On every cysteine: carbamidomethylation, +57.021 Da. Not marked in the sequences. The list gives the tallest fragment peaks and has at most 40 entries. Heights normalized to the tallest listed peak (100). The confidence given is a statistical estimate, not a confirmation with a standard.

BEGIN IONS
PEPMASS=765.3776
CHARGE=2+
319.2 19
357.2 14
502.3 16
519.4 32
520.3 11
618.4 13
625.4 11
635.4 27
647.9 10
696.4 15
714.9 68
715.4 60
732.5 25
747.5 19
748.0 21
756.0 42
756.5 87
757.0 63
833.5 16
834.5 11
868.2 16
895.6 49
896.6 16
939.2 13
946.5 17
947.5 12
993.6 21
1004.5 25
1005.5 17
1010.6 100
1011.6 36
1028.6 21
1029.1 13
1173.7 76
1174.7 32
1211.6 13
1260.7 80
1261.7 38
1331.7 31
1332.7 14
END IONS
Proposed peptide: TPASYDYNVTVTAK
Match confidence: 99%
Modifications: none
Molecular formula: C68H104N16O24
Error: -0.2 ppm
Bond coverage: 10 of 13
Precursor neutral mass: 1528.741 Da
Peak identities:
y9: 1010.6
precursor-H2O^2: 756.5
y11: 1260.7
y10: 1173.7
y13^2: 714.9
y8: 895.6
y11 isotope: 1261.7
y10 isotope: 1174.7
y5: 519.4
y12: 1331.7
b6: 635.4
y7: 732.5
y9-NH3 or b9-H2O: 993.6
y3: 319.2
y8 isotope: 896.6
b5-H2O: 502.3
y12 isotope: 1332.7
b4: 357.2
y6: 618.4
b11: 1211.6
b5: 520.3

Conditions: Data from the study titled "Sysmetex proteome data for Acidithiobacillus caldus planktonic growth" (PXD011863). Sample: Acidithiobacillus caldus. Recorded for this sample: material: planktonic cells. Digestion enzyme: trypsin. Acquisition instrument: LTQ Orbitrap Elite. Fragment masses are of low resolution, good to about 0.5 m/z.